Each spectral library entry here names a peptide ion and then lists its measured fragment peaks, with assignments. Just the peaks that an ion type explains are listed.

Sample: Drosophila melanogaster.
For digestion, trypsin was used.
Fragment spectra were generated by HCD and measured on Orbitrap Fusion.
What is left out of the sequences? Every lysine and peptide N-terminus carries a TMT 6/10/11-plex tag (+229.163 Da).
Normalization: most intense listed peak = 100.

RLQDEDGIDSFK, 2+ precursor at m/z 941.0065
230.170;96 tag ion
376.275;46 y1
386.271;23 b1
482.328;5 b2-NH3
499.355;5 b2
523.343;15 y2
592.364;5 y3-H2O
610.375;89 y3
627.413;10 b3
636.324;8 b9^2+
742.440;94 b4
854.459;5 b5-NH3
871.482;12 b5
895.508;58 y6
932.003;13 precursor-H2O^2+
932.498;45 precursor-NH3^2+
969.482;20 b6-NH3
986.509;100 b6
1010.534;8 y7
1121.564;8 y8-H2O
1128.623;6 a8
1139.577;24 y8
1156.618;6 b8
1254.611;19 y9
1271.641;67 b9
1477.743;5 y11-H2O
1478.745;5 y11-H2O isotope
1495.742;7 y11
1505.739;5 b11
Confidence: 99%

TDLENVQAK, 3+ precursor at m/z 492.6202
186.124;6 internal NV-CO
214.119;2 internal NV
224.160;2 y2^2+
226.082;6 internal EN-H2O
228.134;2 internal VQ
230.170;29 tag ion
244.093;2 internal EN
279.676;2 y3-NH3^2+
303.223;2 a1
331.218;6 b1
376.275;65 y1
446.245;97 b2
447.312;100 y2
531.334;9 a3
557.361;7 y3-H2O
558.345;40 y3-NH3
559.328;69 b3
575.371;58 y3
660.377;19 a4
674.440;5 y4
688.371;89 b4
774.420;23 a5
784.404;4 b5-H2O
785.385;5 b5-NH3
802.414;96 b5
873.488;5 a6
901.483;7 b6
Confidence: 99%